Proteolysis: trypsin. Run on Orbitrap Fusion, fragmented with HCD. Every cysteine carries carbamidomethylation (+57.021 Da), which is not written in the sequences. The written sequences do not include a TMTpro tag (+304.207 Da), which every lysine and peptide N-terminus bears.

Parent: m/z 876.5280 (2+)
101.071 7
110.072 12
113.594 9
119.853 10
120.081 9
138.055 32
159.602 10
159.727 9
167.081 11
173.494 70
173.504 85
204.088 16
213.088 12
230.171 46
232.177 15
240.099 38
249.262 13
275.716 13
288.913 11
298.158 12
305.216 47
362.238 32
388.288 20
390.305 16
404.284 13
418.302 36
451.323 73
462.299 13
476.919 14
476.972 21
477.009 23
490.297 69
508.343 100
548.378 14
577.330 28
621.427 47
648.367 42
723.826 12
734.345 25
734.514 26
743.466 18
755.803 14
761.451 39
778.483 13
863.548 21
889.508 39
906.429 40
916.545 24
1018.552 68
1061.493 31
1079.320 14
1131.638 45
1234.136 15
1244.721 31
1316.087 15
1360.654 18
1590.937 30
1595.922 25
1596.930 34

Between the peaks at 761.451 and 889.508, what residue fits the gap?
Here the gap is 128.057, a match for glutamine (Q) with its residue mass of 128.059.

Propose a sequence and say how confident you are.
GQSALQEILGK, 0.99

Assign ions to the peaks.
m/z 451.323: y1 +K
m/z 508.343: y2 +G
m/z 621.427: y3 +L
m/z 734.514: y4 +I
m/z 863.548: y5 +E
m/z 362.238: b1 +G
m/z 490.297: b2 +Q
m/z 577.330: b3 +S
m/z 648.367: b4 +A
m/z 761.451: b5 +L
m/z 889.508: b6 +Q
m/z 1018.552: b7 +E
m/z 1131.638: b8 +I
m/z 1244.721: b9 +L
m/z 462.299: a2
m/z 101.071: imm(Q)
m/z 305.216: whole tag

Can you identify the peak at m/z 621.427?
The peak at m/z 621.427 is assigned to y3, which represents the last 3 residues (LGK), charge 1+.

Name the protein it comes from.
IQ motif containing GTPase activating protein 3 (Iqgap3, F8VQ29), residues 1049 to 1059.

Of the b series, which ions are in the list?
b1, b2, b3, b4, b5, b6, b7, b8 and b9.

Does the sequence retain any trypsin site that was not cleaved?
It has none.